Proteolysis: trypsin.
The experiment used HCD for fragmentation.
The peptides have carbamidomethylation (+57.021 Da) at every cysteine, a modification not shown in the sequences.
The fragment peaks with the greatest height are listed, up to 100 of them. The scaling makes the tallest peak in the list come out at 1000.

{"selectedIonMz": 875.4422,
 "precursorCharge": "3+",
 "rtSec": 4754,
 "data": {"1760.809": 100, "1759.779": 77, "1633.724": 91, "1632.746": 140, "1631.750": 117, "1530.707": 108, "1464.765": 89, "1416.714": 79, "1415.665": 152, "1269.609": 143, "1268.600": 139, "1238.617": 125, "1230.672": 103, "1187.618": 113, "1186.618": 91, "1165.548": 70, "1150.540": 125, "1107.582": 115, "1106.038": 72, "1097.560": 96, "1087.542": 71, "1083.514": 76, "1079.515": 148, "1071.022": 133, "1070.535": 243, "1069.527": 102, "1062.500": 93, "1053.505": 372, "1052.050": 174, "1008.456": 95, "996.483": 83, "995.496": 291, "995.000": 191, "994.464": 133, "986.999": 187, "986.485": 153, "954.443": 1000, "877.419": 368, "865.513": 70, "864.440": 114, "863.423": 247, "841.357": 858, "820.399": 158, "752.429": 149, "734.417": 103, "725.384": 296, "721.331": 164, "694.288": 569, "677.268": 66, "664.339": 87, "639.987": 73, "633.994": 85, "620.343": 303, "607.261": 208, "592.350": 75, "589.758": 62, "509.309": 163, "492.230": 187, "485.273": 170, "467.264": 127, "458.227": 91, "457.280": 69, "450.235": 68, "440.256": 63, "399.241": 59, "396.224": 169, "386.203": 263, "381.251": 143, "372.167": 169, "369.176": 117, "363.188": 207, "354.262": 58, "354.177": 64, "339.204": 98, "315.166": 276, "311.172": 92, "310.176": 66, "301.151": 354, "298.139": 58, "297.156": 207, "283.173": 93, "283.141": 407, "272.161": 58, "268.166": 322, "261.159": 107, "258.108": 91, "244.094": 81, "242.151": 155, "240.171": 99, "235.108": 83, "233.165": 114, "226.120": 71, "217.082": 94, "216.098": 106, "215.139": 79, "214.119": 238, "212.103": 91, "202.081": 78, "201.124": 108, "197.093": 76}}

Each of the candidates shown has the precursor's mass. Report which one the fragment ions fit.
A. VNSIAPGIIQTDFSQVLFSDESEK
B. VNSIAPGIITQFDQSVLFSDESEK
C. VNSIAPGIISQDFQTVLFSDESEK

A, sequence VNSIAPGIIQTDFSQVLFSDESEK.

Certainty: confident
Peak labels:
197.093	b2-NH3
214.119	b2
226.120	internal APG
268.166	internal PGI
272.161	internal SIA
283.141	b3-H2O
297.156	internal NSI-H2O
301.151	b3
315.166	internal NSI
339.204	internal IAPG
363.188	y3
381.251	internal PGII
386.203	internal NSIA
396.224	b4-H2O
457.280	a5
458.227	internal IQTD
467.264	b5-H2O
485.273	b5
492.230	y4
509.309	internal PGIIQ
607.261	y5
677.268	y6-NH3
694.288	y6
734.417	b8-H2O
752.429	b8
841.357	y7
865.513	b9
954.443	y8
1053.505	y9
1070.535	y19(2+)
1106.038	y20(2+)
1268.600	y11
1269.609	y11+i
1415.665	y12
1530.707	y13
1631.750	y14
1632.746	y14+i
1759.779	y15
Likely co-fragmented peptide: NAWPQAYLSVQEVIDCSGAGTCVMGGEPGGVYK (4+, m/z 875.91): y2 310.176, b3 372.167, y6 620.343, y9 863.423, y10 994.464